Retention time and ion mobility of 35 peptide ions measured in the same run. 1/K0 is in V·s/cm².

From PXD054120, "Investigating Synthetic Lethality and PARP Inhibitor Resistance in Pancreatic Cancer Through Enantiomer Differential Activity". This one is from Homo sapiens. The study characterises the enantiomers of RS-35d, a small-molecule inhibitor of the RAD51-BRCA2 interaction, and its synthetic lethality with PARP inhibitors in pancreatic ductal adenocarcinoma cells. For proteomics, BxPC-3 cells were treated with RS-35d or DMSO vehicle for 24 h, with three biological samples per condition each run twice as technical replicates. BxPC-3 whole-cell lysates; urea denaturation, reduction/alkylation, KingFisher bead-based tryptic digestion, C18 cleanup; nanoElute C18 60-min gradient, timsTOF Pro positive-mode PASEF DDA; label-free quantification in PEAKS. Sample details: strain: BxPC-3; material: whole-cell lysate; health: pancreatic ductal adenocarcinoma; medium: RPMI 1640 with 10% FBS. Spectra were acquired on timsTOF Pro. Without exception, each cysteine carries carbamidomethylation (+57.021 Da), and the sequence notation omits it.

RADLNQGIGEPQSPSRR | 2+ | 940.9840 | 17.1 min | 1.116
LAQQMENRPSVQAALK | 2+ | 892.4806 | 23.8 min | 1.142
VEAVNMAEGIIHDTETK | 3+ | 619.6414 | 38.2 min | 0.904
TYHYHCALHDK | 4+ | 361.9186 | 7.7 min | 0.703
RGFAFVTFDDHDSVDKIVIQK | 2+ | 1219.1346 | 38.8 min | 1.263
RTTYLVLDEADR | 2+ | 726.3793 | 28.0 min | 1.020
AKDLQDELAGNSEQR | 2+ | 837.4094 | 22.0 min | 1.042
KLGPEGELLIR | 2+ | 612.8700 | 29.3 min | 0.928
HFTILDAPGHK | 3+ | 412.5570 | 22.1 min | 0.748
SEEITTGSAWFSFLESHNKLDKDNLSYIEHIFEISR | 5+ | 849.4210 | 55.7 min | 1.068
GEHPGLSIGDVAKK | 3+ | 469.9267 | 19.0 min | 0.799
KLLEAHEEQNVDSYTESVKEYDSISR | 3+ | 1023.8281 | 31.4 min | 1.054
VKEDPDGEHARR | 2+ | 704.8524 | 7.2 min | 0.916
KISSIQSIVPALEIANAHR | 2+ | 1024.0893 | 38.9 min | 1.190
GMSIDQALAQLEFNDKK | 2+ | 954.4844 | 44.3 min | 1.241
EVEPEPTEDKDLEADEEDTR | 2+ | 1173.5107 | 24.9 min | 1.192
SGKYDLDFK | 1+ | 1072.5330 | 23.1 min | 1.178
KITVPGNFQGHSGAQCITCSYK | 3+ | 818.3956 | 26.7 min | 0.934
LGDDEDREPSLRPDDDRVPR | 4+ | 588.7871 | 22.6 min | 0.863
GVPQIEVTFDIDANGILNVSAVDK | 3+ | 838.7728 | 59.6 min | 0.947
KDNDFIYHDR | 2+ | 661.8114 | 16.4 min | 0.937
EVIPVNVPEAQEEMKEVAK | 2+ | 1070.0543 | 38.4 min | 1.227
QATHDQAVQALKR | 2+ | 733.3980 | 13.4 min | 1.034
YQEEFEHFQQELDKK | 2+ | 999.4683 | 29.5 min | 1.169
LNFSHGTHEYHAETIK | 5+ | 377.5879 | 18.5 min | 0.737
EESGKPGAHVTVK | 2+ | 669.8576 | 7.5 min | 0.951
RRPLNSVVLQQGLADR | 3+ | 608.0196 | 24.6 min | 0.847
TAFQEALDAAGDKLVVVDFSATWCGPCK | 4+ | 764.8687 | 58.5 min | 1.005
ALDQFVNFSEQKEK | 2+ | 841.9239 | 32.1 min | 1.132
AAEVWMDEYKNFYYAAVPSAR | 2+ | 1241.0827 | 46.6 min | 1.330
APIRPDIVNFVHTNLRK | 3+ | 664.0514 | 32.6 min | 0.956
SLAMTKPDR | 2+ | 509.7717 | 14.4 min | 0.853
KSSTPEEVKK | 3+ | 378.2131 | 6.4 min | 0.701
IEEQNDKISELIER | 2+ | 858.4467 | 30.5 min | 1.097
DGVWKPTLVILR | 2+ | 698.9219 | 42.6 min | 1.008